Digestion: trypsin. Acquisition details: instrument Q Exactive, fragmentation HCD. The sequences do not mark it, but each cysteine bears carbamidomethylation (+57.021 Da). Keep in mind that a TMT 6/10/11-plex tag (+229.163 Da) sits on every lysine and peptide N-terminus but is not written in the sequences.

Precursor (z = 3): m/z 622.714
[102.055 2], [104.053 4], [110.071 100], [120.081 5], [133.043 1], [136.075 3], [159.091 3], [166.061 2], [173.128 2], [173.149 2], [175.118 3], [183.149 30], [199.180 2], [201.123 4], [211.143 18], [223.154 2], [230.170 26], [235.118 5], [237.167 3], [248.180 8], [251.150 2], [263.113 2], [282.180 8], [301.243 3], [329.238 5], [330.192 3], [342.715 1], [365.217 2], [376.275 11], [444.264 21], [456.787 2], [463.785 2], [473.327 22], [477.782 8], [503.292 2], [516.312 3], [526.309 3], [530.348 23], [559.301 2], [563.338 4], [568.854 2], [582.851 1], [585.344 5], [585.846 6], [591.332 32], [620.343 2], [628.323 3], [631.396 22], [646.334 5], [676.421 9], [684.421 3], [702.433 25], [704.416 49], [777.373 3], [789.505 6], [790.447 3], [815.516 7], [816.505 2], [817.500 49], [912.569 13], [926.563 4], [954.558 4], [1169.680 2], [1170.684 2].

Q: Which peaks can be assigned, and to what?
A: 376.28 y1, 473.33 y2, 237.17 y2++, 530.35 y3, 631.40 y4, 702.43 y5, 815.52 y6, 912.57 y7, 456.79 y7++, 329.24 b1, 444.26 b2, 591.33 b3, 704.42 b4, 817.50 b5, 954.56 b6, 477.78 b6++, 526.31 b7++, 582.85 b8++, 684.42 y5-H2O, 342.72 y5-H2O++, 516.31 y8-H2O++, 301.24 a1, 563.34 a3, 676.42 a4, 789.51 a5, 926.56 a6, 183.15 internal PL-CO, 211.14 internal PL, 223.15 internal LH-CO, 235.12 internal HP, 251.15 internal LH, 282.18 internal PLA, 110.07 imm H, 120.08 imm F, 230.17 whole tag

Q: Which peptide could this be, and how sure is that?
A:
  VDFILHPLATGPK [0.99]